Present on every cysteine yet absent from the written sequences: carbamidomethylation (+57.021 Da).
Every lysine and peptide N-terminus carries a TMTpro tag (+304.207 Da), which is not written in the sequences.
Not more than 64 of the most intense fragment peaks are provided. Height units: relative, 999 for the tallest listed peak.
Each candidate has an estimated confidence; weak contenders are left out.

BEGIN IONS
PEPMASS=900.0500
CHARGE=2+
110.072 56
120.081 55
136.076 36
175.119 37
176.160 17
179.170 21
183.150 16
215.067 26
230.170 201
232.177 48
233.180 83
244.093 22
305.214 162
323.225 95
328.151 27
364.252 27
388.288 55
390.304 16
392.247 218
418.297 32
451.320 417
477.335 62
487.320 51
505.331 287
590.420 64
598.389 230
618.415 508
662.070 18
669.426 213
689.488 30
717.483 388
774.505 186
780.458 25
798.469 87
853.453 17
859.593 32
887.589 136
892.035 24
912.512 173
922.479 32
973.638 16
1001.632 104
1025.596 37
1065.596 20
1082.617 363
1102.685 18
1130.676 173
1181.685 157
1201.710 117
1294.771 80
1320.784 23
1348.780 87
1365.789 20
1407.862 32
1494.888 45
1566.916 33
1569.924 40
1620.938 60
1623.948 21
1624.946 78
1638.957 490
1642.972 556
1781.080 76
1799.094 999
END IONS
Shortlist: {"SLLVGLNEAFK": "99%"}
Precursor error: +0.3 ppm | Matched intensity: 71% | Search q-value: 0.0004 | Protein match: Nesprin-1 isoform X2 (SYNE1, A0A9F5IQ97) | Species: Python bivittatus | Measured neutral mass: 1798.085 Da | Residues whose order the peaks leave open: none
Assigned peaks: 120.081 (imm F), 244.093 (internal NE), 305.214 (whole tag), 364.252 (a1), 392.247 (b1), 451.320 (y1), 477.335 (a2), 487.320 (b2-18), 505.331 (b2), 590.420 (a3), 598.389 (y2), 618.415 (b3), 669.426 (y3), 689.488 (a4), 717.483 (b4), 774.505 (b5), 780.458 (y4-18), 798.469 (y4), 859.593 (a6), 887.589 (b6), 912.512 (y5), 973.638 (a7), 1001.632 (b7), 1025.596 (y6), 1065.596 (y7-17), 1082.617 (y7), 1102.685 (a8), 1130.676 (b8), 1181.685 (y8), 1201.710 (b9), 1294.771 (y9), 1320.784 (a10), 1348.780 (b10), 1407.862 (y10), 1799.094 (p)

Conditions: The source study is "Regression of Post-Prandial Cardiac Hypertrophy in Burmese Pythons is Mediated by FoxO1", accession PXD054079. Sample species: Python bivittatus. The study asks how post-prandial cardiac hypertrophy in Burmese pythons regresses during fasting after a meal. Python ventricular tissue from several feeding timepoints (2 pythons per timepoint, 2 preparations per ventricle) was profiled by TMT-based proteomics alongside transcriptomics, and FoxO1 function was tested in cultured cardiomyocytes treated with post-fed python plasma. Sample conditions: material: heart ventricle tissue; mixed: pooled feeding timepoints (TMT multiplex). Proteins were proteolysed with trypsin. The mass spectrometer was Q Exactive HF-X. The peak lists were processed by MaxQuant, which moves fragments of known charge to their 1+ m/z.